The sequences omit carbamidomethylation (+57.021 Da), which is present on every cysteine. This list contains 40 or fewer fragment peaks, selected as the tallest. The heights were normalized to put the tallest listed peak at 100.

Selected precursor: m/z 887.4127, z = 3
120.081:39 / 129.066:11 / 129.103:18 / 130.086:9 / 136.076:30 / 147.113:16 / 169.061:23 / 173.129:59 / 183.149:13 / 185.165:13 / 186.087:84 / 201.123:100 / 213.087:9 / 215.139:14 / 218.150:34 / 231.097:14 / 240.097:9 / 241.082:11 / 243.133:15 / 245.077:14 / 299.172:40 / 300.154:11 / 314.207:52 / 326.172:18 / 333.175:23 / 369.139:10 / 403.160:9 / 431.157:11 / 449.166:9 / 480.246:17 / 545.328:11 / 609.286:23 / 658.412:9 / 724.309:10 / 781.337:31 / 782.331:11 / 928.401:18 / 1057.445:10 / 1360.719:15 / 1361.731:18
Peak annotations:
- 147.113: y1
- 218.150: y2
- 333.175: y3
- 480.246: y4
- 609.286: y5
- 724.309: y6
- 781.337: y7
- 928.401: y8
- 1057.445: y9
- 186.087: b2
- 299.172: b3
- 129.103: y1-H2O
- 130.086: y1-NH3
- 201.123: y2-NH3
- 169.061: b2-NH3
- 213.087: int(TE-H2O)
- 215.139: int(LT)
- 231.097: int(TE)
- 243.133: int(LE)
- 245.077: int(DE)
- 300.154: int(LDA)
- 449.166: int(EFGD)
- 120.081: Imm-F
- 136.076: Imm-Y
ID: GQILTEEQYLDALEEFGDEFDAK
Probability correct: 99%
PTMs: none; Chemical formula: C118H174N26O44; Precursor error: -0.5 ppm; Cleavages seen: 11 of 22; Protein's organism: Proteus mirabilis; Order not fixed by the main ion series: G1-Q2, L4-E14

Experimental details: Species in the dataset: Candida albicans and Proteus mirabilis HI4320. Conditions of this sample: strain: HI4320; medium: KBM cell culture medium; treatment: none (unconditioned medium); time: 5 h. Protease used: trypsin. Instrument for these spectra: Q Exactive HF.